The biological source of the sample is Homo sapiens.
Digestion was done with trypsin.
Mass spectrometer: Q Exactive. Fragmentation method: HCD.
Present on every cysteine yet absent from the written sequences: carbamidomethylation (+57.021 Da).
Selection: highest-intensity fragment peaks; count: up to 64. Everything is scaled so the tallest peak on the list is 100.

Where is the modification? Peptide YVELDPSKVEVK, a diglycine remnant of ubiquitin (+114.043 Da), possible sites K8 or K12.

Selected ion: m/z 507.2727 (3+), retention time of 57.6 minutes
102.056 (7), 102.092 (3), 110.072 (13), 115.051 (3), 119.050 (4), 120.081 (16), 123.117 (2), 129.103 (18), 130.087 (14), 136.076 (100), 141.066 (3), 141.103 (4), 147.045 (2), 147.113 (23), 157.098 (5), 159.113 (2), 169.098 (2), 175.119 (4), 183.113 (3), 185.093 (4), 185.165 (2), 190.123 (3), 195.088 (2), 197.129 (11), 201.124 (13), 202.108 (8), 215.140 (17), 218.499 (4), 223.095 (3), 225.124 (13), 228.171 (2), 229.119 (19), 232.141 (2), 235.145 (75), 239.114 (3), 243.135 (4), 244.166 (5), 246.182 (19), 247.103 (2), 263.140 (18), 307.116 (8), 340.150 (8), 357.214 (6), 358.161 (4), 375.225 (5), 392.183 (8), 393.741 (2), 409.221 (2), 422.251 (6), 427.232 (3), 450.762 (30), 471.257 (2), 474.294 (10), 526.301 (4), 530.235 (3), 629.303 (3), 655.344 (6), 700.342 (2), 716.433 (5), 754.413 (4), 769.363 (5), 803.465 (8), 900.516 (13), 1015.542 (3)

Ion(s) y1 at 147.113, y2 at 246.182 and y4 at 474.294: match for K8, no match for K12. K8 bears the modification, and the peptide is YVELDPSK(gg)VEVK.

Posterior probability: 99%
Interpreted peaks: 102.056 imm E; 129.103 y1-H2O; 130.087 y1-NH3; 136.076 imm Y; 147.113 y1; 157.098 int PS-CO; 185.093 int PS; 201.124 int VE-CO; 215.140 int EL-CO; 225.124 int EL-H2O; 228.171 y2-H2O; 229.119 int VE; 235.145 a2; 243.135 int EL; 246.182 y2; 263.140 b2; 340.150 int ELD-H2O; 357.214 y3-H2O; 358.161 int ELD; 375.225 y3; 392.183 b3; 409.221 int PSK(gg)-H2O; 427.232 int PSK(gg); 450.762 y7^2+; 471.257 int K(gg)VE; 474.294 y4; 526.301 int PSK(gg)V; 629.303 b10-NH3^2+; 655.344 int PSK(gg)VE; 716.433 y5; 754.413 int PSK(gg)VEV; 803.465 y6; 900.516 y7; 1015.542 y8